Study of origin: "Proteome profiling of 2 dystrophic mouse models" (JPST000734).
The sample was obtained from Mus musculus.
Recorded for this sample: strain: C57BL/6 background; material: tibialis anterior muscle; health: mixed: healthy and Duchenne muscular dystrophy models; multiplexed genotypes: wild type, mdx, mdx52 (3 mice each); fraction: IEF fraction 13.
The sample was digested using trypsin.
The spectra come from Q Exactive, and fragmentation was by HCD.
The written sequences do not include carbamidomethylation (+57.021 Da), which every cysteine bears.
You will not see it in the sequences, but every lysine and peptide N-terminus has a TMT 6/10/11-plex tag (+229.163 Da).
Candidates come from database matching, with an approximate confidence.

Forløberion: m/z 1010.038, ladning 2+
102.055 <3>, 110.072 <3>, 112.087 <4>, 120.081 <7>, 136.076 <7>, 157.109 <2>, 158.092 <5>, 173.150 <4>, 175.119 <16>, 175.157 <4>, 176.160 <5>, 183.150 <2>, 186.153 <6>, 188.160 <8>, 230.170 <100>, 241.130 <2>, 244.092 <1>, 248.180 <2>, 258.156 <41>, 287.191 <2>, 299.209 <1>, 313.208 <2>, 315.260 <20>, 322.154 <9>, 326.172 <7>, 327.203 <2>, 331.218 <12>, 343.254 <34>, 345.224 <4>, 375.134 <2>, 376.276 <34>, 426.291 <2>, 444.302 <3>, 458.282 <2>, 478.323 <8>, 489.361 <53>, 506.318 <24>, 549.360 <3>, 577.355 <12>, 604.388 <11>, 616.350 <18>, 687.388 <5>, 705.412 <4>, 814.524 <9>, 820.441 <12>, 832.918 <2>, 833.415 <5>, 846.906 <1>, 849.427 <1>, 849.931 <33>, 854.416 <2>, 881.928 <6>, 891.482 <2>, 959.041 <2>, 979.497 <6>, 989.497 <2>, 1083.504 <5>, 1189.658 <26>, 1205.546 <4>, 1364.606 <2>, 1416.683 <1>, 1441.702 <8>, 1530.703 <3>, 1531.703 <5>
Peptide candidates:
#1 LYAQDAD[Dehydrated]GCPIDIK	85%
Calculated mass: 2018.0549 Da | Share of listed intensity explained: 56% | Backbone bonds with an ion: 10 of 13 | Protein match: Filamin-C (Flnc, Q8VHX6) | Position in protein: 705-718 | Species: Mus musculus | Measured neutral mass: 2018.061 Da
Assigned peaks: 136.076 -> imm. Y, 230.170 -> intact tag, 315.260 -> a1, 326.172 -> PID internal, 343.254 -> b1, 376.276 -> y1, 478.323 -> a2, 489.361 -> y2, 506.318 -> b2, 549.360 -> a3, 577.355 -> b3, 604.388 -> y3, 705.412 -> b4, 814.524 -> y5, 820.441 -> b5, 891.482 -> b6, 1205.546 -> b9, 1530.703 -> b12, 1531.703 -> b12 isotope